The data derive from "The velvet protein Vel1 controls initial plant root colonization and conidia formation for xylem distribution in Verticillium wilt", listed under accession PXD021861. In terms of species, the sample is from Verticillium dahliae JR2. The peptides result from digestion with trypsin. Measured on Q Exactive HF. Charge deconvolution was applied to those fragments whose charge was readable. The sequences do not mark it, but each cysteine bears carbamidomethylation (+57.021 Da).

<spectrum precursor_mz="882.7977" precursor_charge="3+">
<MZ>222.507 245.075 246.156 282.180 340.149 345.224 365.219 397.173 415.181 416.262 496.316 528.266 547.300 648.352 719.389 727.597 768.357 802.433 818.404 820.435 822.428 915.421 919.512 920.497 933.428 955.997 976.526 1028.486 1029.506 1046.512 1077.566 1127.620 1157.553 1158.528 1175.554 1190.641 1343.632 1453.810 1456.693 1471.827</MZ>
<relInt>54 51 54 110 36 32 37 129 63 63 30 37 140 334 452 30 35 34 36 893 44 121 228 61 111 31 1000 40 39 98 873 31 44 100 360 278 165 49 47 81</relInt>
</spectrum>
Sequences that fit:
- EDLGLGSNFIEPALLTGVTATMAVAR: 0.99
Mods: none; Mass error: -0.8 ppm; Share of listed intensity explained: 94%; Backbone bonds with an ion: 18 of 25; Measured neutral mass: 2645.371 Da; Order not shown by the fragments: E1-D2, L3-G4, G6-F9, P12-A13, A25-R26
Fragment matches:
246.156,y2+
345.224,y3+
416.262,y4+
547.300,y5+
648.352,y6+
719.389,y7+
820.435,y8+
919.512,y9+
976.526,y10+
1077.566,y11+
1190.641,y12+
1471.827,y15+
245.075,b2+
415.181,b4+
528.266,b5+
933.428,b9+
1046.512,b10+
1175.554,b11+
1343.632,b13+
802.433,y8-H2O+
1453.810,y15-H2O+
340.149,b3-H2O+
397.173,b4-H2O+
768.357,b8-H2O+
915.421,b9-H2O+
1028.486,b10-H2O+
1029.506,b10-NH3+
1157.553,b11-H2O+
1158.528,b11-NH3+
282.180,internal PAL